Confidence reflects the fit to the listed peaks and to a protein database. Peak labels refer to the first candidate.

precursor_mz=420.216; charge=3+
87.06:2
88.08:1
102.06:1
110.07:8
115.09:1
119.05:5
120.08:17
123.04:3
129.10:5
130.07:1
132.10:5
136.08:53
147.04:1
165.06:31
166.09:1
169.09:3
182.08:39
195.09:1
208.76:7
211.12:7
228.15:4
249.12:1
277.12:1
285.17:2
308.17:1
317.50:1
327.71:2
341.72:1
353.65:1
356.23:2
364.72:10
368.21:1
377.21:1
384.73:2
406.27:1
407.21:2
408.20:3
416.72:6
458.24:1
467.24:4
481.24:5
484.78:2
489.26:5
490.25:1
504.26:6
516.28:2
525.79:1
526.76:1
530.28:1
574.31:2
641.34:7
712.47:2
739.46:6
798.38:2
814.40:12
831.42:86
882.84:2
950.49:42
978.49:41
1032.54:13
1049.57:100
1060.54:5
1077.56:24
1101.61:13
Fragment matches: {"imm(N)": 87.06, "imm(E)": 102.06, "imm(F)": 120.08, "imm(Y)": 136.08, "y(1)": 182.08, "b(2)-NH3": 211.12, "b(2)": 228.15, "int(FE-CO)": 249.12, "int(FE)": 277.12, "b(7)-H2O++": 407.21, "b(8)-NH3++": 481.24, "b(4)": 504.26, "b(9)-H2O++": 530.28, "y(5)": 641.34, "b(7)-NH3": 814.40, "b(7)": 831.42, "a(8)": 950.49, "b(8)": 978.49, "a(9)": 1049.57, "b(9)-NH3": 1060.54, "b(9)": 1077.56}
Plausible peptides: {"ARFENGRFVY": "99%"}
Formula: C58H83N17O15
Theoretical neutral mass: 1257.6255 Da
Explained intensity: 73%
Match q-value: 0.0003
Stretches of unproven order: A1-R2, F3-E4, G6-R7

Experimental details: Biological source: Homo sapiens. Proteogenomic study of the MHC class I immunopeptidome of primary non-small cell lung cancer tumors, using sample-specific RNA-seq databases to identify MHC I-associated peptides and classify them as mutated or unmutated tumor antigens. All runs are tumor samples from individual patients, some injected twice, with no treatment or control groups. The peptides went into the measurement without being digested by a protease. The data come from orbitrap.